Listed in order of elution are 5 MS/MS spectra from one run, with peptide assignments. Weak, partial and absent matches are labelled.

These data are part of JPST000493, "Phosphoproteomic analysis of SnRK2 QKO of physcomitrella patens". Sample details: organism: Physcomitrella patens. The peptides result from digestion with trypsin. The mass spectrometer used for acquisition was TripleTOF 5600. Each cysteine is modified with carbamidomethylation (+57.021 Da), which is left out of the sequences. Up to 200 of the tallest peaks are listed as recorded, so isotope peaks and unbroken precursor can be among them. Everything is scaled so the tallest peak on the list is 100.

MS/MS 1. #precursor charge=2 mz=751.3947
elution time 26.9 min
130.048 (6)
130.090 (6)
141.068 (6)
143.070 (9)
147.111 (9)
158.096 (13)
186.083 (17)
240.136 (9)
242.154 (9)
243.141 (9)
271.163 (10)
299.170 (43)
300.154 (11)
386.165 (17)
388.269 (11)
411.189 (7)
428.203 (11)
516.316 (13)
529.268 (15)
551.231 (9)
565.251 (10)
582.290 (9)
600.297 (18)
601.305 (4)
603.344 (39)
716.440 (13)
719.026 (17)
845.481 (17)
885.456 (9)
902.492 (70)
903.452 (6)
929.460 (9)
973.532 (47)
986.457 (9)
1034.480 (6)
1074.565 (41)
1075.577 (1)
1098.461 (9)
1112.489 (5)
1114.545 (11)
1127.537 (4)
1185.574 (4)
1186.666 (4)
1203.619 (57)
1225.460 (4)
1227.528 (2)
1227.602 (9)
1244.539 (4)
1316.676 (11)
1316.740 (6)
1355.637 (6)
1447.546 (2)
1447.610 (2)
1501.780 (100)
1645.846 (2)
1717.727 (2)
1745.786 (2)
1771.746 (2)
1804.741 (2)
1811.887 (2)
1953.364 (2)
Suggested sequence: NAIETAGELSQIQK
Posterior probability: 0.99
Other candidates: n/a
Theoretical neutral mass: 1500.7784 Da; Mass error: -2.4 ppm; Bond coverage: 12 of 13; Neutral mass: 1500.775 Da; Residues the ladder does not order: N1-A2
Matched peaks: y1 +K 147.111; y4 +QIQ 516.316; y5 +S 603.344; y6 +L 716.440; y7 +E 845.481; y8 +G 902.492; y9 +A 973.532; y10 +T 1074.565; y11 +E 1203.619; b2 +NA 186.083; b3 +I 299.170; b5 +ET 529.268; b6 +A 600.297; b11 1114.545; b12 +I 1227.602; y8-17 885.456; b4-17 411.189; b6-18 582.290; parent 1501.780; internal GEL 300.154; b6 M+1 601.305; y10 M+1 1075.577

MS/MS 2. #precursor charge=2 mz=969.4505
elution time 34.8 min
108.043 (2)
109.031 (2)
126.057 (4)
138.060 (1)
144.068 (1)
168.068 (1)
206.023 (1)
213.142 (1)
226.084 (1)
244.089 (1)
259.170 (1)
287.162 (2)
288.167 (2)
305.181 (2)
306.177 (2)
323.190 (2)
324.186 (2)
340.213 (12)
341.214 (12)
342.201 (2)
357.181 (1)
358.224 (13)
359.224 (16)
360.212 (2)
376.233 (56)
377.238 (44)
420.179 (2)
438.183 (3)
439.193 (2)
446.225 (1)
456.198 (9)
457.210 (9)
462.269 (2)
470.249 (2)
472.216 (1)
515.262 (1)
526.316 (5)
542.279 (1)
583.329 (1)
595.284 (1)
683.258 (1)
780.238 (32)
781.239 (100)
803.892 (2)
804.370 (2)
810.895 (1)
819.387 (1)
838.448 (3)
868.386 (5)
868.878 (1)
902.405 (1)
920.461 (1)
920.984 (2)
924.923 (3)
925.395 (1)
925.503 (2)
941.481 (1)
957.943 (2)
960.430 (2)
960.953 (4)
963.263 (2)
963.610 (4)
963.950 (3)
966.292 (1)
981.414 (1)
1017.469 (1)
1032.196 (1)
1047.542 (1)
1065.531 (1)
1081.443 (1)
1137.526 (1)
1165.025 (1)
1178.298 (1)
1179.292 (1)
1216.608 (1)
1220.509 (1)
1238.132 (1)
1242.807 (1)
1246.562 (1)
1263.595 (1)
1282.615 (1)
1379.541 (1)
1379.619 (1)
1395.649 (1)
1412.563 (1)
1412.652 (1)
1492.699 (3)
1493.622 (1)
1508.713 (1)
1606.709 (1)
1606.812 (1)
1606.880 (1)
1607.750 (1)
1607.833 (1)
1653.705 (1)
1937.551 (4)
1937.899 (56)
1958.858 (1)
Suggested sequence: RQLQGPGTSS[Phospho]ATDLNELA
Posterior probability: 0.45
Other candidates: RQLQGPGTS[Phospho]SATDLNELA, 0.40
Neutral mass: 1936.886 Da
Matched peaks (top candidate): y4 446.225; b4 526.316; b5 +G 583.329; b8 +PGT 838.448; b9 +S 925.503; b13 1379.619; b14 +L 1492.699; b15 +N 1606.709; b16^2 +E 868.386; b17^2 +L 924.923; y5-17 542.279; b11-98 1065.531; b12-18 1246.562; b16-98^2 819.387; parent-98^2 920.461; parent-18^2 960.430; parent-17^2 960.953; parent 1937.899

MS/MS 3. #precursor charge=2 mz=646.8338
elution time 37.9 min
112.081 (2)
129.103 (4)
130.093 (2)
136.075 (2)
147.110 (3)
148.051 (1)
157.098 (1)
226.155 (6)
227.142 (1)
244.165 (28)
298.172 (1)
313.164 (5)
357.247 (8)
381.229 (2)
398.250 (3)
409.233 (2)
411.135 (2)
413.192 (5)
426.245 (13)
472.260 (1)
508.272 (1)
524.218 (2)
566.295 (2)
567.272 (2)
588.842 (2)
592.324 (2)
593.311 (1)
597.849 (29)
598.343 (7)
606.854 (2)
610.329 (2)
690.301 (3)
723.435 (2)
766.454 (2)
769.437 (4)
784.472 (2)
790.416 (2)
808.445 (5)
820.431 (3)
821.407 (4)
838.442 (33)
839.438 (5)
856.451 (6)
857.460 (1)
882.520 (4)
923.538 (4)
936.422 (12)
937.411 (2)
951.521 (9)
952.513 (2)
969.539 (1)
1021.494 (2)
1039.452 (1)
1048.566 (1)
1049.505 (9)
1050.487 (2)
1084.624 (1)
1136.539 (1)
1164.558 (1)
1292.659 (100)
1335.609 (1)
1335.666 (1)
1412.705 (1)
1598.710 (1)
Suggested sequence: RS[Phospho]SLPSLDLPK
Posterior probability: 0.95
Other candidates: n/a
Theoretical neutral mass: 1291.6537 Da; Mass error: -0.5 ppm; Bond coverage: 7 of 10; Neutral mass: 1291.653 Da; Residues the ladder does not order: P5-D8
Matched peaks: y1 +K 147.110; y2 +P 244.165; y3 +L 357.247; y7 769.437; y8 +L 882.520; y9 +S 969.539; y10 +S[Phospho] 1136.539; b3 +RS[Phospho]S 411.135; b4 +L 524.218; b8 936.422; b9 +L 1049.505; y1-18 129.103; y2-18 226.155; y2-17 227.142; b3-98 313.164; b4-98 426.245; b6-98 610.329; b6-18 690.301; b8-98 838.442; b9-98 951.521; b10-98 1048.566; a9 1021.494; parent-98^2 597.849; parent 1292.659; internal SLP 298.172; b8-98 M+1 839.438

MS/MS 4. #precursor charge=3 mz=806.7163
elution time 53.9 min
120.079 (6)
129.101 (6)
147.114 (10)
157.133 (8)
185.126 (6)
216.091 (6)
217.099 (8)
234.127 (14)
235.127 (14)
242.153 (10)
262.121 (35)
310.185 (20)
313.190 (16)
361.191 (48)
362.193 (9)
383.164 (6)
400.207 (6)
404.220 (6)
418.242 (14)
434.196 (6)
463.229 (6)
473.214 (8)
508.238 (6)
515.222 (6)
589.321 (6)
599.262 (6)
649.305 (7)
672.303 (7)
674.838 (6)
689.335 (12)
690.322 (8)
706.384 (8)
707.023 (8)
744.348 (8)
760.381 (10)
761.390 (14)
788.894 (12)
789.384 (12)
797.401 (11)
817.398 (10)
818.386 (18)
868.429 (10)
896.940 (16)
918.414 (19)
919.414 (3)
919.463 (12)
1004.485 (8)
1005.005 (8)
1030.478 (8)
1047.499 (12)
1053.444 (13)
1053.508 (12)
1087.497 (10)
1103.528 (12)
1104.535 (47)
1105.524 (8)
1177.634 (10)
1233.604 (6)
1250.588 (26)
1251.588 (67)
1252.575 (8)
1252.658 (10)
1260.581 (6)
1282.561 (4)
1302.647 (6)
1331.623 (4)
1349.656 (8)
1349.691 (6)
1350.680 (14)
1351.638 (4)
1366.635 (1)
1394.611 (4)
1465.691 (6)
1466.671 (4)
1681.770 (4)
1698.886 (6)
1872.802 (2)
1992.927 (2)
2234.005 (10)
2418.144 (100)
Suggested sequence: ALQSQS[Phospho]FGAVGDDRVTPALDYK
Posterior probability: 0.85
Other candidates: n/a
Theoretical neutral mass: 2417.1264 Da; Mass error: +0.3 ppm; Bond coverage: 8 of 21; Neutral mass: 2417.127 Da; Residues the ladder does not order: A1-L2, S4-V10, G11-D12, D13-V15, P17-D20
Matched peaks: y1 +K 147.114; y2 +Y 310.185; y6 706.384; y7^2 +T 404.220; y10 +DRV 1177.634; y10^2 589.321; y12 +GD 1349.691; y19^2 1053.508; y20 +Q 2234.005; b2 +AL 185.126; b3 +Q 313.190; y17-98^2 896.940; y19-98^2 1004.485; a2 157.133; parent 2418.144; immonium F 120.079

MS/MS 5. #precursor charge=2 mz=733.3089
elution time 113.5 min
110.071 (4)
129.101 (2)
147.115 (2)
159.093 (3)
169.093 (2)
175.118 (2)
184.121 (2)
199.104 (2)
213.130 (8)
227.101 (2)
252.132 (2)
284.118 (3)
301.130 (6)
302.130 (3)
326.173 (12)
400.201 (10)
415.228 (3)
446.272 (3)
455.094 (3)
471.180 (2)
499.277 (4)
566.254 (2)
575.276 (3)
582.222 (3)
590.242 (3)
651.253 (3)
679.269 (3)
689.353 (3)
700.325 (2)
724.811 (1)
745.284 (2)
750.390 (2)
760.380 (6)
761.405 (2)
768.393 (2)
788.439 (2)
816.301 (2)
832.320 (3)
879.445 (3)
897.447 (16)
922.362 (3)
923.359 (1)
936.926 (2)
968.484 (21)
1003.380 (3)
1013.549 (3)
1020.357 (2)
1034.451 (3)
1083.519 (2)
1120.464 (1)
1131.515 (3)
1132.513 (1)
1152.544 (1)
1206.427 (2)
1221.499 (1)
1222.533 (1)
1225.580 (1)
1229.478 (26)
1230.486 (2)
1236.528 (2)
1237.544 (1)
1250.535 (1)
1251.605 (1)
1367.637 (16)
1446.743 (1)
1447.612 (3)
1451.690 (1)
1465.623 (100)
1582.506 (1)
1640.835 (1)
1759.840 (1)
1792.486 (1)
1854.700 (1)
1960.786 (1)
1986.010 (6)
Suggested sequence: T[Phospho]NSDAHANEWLK
Posterior probability: 0.70
Other candidates: TNS[Phospho]DAHANEWLK, 0.25
Neutral mass: 1464.603 Da
Matched peaks (top candidate): y1 +K 147.115; y3 +WL 446.272; y5 +NE 689.353; y6 +A 760.380; y7 +H 897.447; y8 +A 968.484; y9 +D 1083.519; b9 1020.357; b10 +W 1206.427; y1-18 129.101; y7-18 879.445; y10-18 1152.544; b5-98 471.180; b7-98 679.269; b9-98 922.362; b11-98 1221.499; b11-18^2 651.253; immonium H 110.071; immonium W 159.093; b9-98 M+1 923.359